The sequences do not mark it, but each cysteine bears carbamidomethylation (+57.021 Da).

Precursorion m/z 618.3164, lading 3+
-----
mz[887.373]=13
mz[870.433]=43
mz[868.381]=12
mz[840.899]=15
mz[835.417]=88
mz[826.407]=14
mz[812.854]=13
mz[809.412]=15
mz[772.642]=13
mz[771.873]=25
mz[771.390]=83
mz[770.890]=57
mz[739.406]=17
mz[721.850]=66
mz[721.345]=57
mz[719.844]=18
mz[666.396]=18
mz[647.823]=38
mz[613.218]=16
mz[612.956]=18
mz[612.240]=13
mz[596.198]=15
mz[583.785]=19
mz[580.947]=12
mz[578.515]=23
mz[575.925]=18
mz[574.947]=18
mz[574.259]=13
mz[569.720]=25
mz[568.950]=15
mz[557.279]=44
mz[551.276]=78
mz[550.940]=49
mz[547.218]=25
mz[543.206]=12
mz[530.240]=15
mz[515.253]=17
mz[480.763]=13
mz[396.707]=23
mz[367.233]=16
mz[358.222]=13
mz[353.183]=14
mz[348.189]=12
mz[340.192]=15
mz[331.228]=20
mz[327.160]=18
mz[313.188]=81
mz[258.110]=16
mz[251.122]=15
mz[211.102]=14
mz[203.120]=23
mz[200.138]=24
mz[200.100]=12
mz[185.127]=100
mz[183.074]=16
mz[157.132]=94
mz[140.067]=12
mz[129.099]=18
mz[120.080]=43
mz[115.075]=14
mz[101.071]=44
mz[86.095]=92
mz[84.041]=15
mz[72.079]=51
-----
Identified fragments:
- imm(V), 72.08
- imm(L/I), 86.10
- imm(Q), 101.07
- imm(F), 120.08
- a2, 157.13
- b2, 185.13
- b3, 313.19
- y3, 331.23
- y9++, 583.79
- y10++, 647.82
- y11++, 721.35
- y11++ isotope, 721.85
- y12++, 770.89
- y12++ isotope, 771.39
- y13-NH3++, 826.41
- y14++, 870.43
ID: LAQVFQEEERYEALK
Assignment confidence: 0.99
Lower-ranked matches: nothing close
Elemental formula: C83H129N21O27
Mass error: -5.0 ppm
Protein: ABC transporter substrate-binding protein (HFX_1692, I3R588)

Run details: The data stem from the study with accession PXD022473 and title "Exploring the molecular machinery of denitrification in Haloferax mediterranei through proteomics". Source organism: Haloferax mediterranei ATCC 33500. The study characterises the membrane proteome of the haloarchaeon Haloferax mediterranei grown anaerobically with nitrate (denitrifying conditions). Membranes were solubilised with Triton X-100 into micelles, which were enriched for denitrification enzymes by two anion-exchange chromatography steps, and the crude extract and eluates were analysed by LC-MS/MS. Sample details: strain: R-4 (ATCC 33500); material: membrane fraction (detergent micelles); genotype: wild type; treatment: anaerobic with 50 mM nitrate (denitrifying); time: 6 days anaerobic incubation; medium: 20% salt water with 0.5% yeast extract; extract: Triton X-100 solubilised membrane proteins; method: reversed-phase peptide LC, positive ESI QTOF, Auto MS/MS. Protein digestion was performed with trypsin. Fragmentation technique: CID.